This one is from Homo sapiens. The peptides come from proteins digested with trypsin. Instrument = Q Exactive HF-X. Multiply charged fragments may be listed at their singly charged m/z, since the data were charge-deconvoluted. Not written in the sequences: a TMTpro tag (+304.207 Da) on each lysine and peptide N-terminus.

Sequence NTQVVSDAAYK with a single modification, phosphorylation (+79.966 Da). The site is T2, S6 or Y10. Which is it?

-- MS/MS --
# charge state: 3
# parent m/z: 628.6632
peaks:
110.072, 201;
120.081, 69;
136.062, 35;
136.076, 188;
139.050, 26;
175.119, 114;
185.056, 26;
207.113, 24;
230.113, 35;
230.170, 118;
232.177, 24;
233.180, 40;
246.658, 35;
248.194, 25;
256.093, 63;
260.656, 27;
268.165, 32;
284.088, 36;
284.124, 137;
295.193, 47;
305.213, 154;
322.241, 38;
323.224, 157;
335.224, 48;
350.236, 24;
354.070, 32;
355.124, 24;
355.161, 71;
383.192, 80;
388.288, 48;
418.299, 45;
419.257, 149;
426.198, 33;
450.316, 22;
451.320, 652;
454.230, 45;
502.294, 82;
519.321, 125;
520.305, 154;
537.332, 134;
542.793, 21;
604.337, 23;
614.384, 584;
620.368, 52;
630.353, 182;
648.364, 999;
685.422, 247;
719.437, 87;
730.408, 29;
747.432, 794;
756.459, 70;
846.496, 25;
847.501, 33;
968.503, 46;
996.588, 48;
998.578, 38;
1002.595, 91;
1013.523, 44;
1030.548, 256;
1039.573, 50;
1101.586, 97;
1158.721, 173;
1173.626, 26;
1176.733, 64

ion(s): b(2) at 520.305, b(3) at 648.364 and b(4) at 747.432 | fits: S6 | does not fit: T2. The ion evidence from y(2) at 614.384, y(3) at 685.422 and y(4) at 756.459 matches a modified S6 and not a modification on Y10. The peptide is NTQVVS[Phospho]DAAYK; the site is S6.

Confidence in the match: 99%
Fragment assignments: 136.08 Y immonium, 230.11 int(TQ), 305.21 cleaved tag, 354.07 int(S[Phospho]DA), 419.26 b(1), 451.32 y(1), 502.29 b(2)-H2O, 520.31 b(2), 614.38 y(2), 620.37 a(3), 630.35 b(3)-H2O, 648.36 b(3), 685.42 y(3), 719.44 a(4), 730.41 b(4)-NH3, 747.43 b(4), 756.46 y(4), 846.50 b(5), 1030.55 b(7)-H3PO4, 1039.57 y(7)-H3PO4, 1101.59 b(8)-H3PO4